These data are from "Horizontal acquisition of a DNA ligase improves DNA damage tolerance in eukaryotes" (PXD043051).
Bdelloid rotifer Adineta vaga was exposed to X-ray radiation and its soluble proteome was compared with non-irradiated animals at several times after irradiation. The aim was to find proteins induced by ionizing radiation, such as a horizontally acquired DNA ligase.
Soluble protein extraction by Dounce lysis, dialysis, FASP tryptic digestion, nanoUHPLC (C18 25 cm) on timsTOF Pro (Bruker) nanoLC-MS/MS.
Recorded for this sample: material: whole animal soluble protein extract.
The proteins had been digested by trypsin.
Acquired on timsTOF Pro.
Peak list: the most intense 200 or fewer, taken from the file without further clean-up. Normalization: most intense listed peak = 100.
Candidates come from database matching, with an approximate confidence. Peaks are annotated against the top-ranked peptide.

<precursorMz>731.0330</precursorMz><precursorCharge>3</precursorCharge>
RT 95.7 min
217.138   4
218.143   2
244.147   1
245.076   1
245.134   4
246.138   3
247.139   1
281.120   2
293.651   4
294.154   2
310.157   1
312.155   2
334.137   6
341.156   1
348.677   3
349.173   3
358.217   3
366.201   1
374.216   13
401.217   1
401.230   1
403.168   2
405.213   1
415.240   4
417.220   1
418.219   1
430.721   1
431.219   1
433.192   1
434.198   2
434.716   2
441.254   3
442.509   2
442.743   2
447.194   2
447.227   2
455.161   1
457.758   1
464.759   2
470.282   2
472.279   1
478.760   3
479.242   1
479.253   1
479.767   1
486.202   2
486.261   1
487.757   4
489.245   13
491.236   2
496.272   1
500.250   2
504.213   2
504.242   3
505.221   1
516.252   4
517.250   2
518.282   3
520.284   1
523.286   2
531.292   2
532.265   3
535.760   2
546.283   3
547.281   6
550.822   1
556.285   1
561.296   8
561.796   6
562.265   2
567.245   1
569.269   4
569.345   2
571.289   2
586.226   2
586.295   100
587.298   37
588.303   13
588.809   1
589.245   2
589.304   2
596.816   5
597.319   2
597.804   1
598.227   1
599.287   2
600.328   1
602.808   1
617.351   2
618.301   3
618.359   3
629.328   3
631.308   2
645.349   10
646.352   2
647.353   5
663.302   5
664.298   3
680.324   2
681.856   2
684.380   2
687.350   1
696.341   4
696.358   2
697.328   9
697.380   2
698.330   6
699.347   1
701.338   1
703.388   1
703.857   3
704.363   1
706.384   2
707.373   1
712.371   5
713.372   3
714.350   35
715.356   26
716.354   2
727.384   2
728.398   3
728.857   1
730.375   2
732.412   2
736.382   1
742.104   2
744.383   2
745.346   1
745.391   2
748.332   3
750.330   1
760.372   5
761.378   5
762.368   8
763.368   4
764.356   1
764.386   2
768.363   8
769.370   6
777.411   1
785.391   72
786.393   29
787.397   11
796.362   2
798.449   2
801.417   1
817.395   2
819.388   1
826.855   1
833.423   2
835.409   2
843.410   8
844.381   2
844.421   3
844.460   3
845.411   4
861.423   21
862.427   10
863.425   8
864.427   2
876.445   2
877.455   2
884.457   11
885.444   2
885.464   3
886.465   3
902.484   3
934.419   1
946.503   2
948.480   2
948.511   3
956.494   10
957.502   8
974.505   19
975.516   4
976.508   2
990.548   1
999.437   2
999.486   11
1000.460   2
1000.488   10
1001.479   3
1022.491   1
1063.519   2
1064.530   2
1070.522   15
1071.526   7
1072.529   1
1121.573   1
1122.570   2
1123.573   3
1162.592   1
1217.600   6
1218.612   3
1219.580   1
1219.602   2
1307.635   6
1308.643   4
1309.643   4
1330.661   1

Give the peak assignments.
217.138 [a2+] | 245.134 [b2+] | 293.651 [y5++] | 294.154 [y5++ isotope] | 348.677 [y6-H2O++] | 349.173 [y6-NH3++] | 358.217 [b3+] | 374.216 [y3+] | 403.168 [int(GMVD)] | 415.240 [b4+] | 447.194 [int(MVDT)] | 447.227 [int(IFAD)] | 489.245 [y4+] | 491.236 [y9-H2O++] | 500.250 [y9++] | 518.282 [a5+] | 535.760 [y10++] | 546.283 [b5+] | 569.269 [y5-NH3+] | 586.295 [y5+] | 587.298 [y5+ isotope] | 588.303 [y5+ 2nd isotope] | 589.304 [y5+ 3rd isotope] | 617.351 [a6+] | 645.349 [b6+] | 646.352 [b6+ isotope] | 696.341 [y6-H2O+] | 697.328 [y6-NH3+] | 698.330 [y6-NH3+ isotope] | 707.373 [y13-H2O++] | 714.350 [y6+] | 715.356 [y6+ isotope] | 716.354 [y6+ 2nd isotope] | 760.372 [b7+] | 761.378 [b7+ isotope] | 768.363 [y7-NH3+] | 769.370 [y7-NH3+ isotope] | 785.391 [y7+] | 786.393 [y7+ isotope] | 787.397 [y7+ 2nd isotope] | 833.423 [a8+] | 843.410 [b8-H2O+] | 861.423 [b8+] | 862.427 [b8+ isotope] | 863.425 [b8+ 2nd isotope] | 864.427 [b8+ 3rd isotope] | 884.457 [y8+] | 885.464 [y8+ isotope] | 886.465 [y8+ 2nd isotope] | 956.494 [b9-H2O+] | 957.502 [b9-H2O+ isotope] | 974.505 [b9+] | 975.516 [b9+ isotope] | 999.486 [y9+] | 1000.488 [y9+ isotope] | 1070.522 [y10+] | 1071.526 [y10+ isotope] | 1072.529 [y10+ 2nd isotope] | 1121.573 [b10+] | 1122.570 [b10+ isotope] | 1217.600 [y11+] | 1218.612 [y11+ isotope] | 1307.635 [b12+] | 1308.643 [b12+ isotope] | 1309.643 [b12+ 2nd isotope] | 1330.661 [y12+]

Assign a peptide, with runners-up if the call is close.
MLIGMVDTIFADVAQPDQAR, high

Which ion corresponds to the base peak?
That's y5+ at m/z 586.295, in other words the last 5 residues (PDQAR), charge 1+.

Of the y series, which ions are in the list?
y3, y4, y5, y6, y7, y8, y9, y10, y11 and y12.